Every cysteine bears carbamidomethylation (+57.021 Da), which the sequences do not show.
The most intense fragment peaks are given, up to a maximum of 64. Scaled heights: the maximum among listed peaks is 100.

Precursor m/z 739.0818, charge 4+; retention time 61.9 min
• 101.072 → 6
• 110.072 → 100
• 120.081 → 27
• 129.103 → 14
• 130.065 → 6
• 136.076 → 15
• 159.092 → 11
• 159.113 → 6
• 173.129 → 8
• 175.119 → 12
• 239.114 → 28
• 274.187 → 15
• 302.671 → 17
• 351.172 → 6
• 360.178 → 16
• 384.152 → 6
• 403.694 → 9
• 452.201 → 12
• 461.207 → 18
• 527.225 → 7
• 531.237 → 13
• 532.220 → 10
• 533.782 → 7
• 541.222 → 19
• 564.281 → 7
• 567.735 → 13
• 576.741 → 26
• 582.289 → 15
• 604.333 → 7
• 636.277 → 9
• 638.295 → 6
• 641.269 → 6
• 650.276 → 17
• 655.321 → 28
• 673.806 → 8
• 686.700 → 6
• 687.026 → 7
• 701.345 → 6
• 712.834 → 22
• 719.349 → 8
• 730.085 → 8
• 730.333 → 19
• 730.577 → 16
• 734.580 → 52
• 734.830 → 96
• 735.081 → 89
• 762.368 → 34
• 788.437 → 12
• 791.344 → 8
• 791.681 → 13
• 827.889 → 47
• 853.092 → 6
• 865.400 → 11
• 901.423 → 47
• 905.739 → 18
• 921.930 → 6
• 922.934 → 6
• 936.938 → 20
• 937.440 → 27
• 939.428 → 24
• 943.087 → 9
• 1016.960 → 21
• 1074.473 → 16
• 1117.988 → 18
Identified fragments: [(110.072, "Imm-H"), (120.081, "Imm-F"), (136.076, "Imm-Y"), (175.119, "y1+"), (239.114, "b2+"), (302.671, "y4++"), (351.172, "b6-H2O++"), (360.178, "b6++"), (403.694, "b7++"), (452.201, "b8-H2O++"), (461.207, "b8++"), (532.220, "b9-H2O++"), (533.782, "y8++"), (541.222, "b9++"), (564.281, "b5-H2O+"), (567.735, "b10-H2O++"), (576.741, "b10++"), (582.289, "b5+"), (604.333, "y4+"), (641.269, "b11-H2O++"), (650.276, "b11++"), (655.321, "y10++"), (701.345, "b6-H2O+"), (712.834, "y11++"), (719.349, "b6+"), (734.580, "parent-H2O++++"), (734.830, "parent-NH3++++"), (735.081, "parent-NH3++++ iso1"), (762.368, "y12++"), (791.344, "y19+++"), (791.681, "y19+++ iso1"), (827.889, "y13++"), (865.400, "y6-NH3+"), (901.423, "y14++"), (905.739, "y22+++"), (936.938, "y15++"), (937.440, "y15++ iso1"), (939.428, "y23+++"), (1016.960, "y16++"), (1074.473, "y17++"), (1117.988, "b19++")]
Candidate: HTTLEHSDCAFMVDNEAIYDICRR
ID confidence: firm, 99%
Close rivals: -
Mods: only the fixed ones; Monoisotopic mass: 2952.2953 Da; Mass error: +0.9 ppm; Matched intensity: 83%; Neutral mass: 2952.298 Da

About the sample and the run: Source organism: Homo sapiens. This is a methods study that refines preparation of the anti-K-GG (di-glycine remnant) antibody for routine enrichment and quantification of ubiquitination sites. Triple-SILAC Jurkat cells were left untreated or treated with the proteasome inhibitor MG132 or the deubiquitinase inhibitor PR-619, K-GG enriched and fractionated by basic reversed-phase chromatography. Separate runs titrate the protein input amount and the amount of crosslinked antibody. Tryptic digests of Jurkat lysates; K-GG peptide immunoprecipitation with crosslinked antibody; offline basic reversed-phase fractionation (8 fractions) for SILAC samples; LC-MS/MS on Q Exactive. Precursor fragmentation: HCD.